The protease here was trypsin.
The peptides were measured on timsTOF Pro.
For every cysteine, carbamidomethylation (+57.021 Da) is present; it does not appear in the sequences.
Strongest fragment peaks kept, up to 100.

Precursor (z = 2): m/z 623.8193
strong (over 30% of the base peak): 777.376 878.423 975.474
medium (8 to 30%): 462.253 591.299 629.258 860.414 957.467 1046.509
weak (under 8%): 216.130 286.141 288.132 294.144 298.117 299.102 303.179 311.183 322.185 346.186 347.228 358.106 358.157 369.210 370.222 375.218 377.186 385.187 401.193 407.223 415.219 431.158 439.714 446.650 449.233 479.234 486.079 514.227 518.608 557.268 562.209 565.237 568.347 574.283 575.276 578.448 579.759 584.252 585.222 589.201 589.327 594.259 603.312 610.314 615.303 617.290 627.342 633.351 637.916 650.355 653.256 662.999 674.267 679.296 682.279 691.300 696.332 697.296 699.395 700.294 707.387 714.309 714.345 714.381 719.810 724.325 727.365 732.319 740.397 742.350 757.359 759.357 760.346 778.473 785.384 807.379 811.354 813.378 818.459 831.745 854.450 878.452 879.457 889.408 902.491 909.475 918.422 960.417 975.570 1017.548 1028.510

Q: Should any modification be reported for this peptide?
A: No, none.

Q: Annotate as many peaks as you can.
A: 347.228 = y3 | 462.253 = y4 | 591.299 = y5 | 777.376 = y6 | 878.423 = y7 | 439.714 = y7^2 | 975.474 = y8 | 1046.509 = y9 | 369.210 = b4 | 785.384 = b7 | 216.130 = y2-H2O | 759.357 = y6-H2O | 760.346 = y6-NH3 | 860.414 = y7-H2O | 957.467 = y8-H2O | 479.234 = y8-H2O^2 | 1028.510 = y9-H2O | 615.303 = prec-NH3^2 | 288.132 = int TW | 358.157 = int EDL | 385.187 = int PTW | 431.158 = int WED | 514.227 = int PTWE | 629.258 = int PTWED

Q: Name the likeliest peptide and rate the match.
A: SLAPTWEDLSK (99%)